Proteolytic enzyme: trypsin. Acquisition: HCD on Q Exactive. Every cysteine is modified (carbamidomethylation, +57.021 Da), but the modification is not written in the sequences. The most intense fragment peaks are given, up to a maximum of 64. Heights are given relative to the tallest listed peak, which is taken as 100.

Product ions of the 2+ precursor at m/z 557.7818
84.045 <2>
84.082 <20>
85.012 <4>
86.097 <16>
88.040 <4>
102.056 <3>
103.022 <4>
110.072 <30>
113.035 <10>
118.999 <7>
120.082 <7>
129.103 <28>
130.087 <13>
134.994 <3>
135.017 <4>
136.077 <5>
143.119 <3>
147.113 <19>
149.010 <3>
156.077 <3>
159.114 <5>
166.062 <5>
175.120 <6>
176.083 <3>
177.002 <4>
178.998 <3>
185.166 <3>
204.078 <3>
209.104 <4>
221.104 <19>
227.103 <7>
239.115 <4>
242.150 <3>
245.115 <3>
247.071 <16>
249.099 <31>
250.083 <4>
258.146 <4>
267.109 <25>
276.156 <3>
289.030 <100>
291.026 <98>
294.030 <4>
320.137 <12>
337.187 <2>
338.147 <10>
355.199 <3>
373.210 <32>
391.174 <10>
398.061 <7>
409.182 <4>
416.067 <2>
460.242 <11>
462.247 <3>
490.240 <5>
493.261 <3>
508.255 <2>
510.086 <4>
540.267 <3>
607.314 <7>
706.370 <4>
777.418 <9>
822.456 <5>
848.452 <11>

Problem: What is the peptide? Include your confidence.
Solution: EHAAVFSPEK
Reliability: 0.99
Other candidates: none in contention

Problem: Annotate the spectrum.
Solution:
84.045,imm(E-H2O)
84.082,imm(K-NH3)
102.056,a1
110.072,imm(H)
120.082,imm(F)
129.103,y1-H2O
130.087,y1-NH3
147.113,y1
239.115,a2
242.150,internal-AAV
249.099,b2-H2O
258.146,y2-H2O
267.109,b2
276.156,y2
320.137,b3-H2O
338.147,b3
355.199,y3-H2O
373.210,y3
391.174,b4-H2O
409.182,b4
460.242,y4
490.240,b5-H2O
493.261,y9(2+)
508.255,b5
607.314,y5
777.418,y7
848.452,y8

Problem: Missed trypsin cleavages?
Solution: Missed cleavages: none.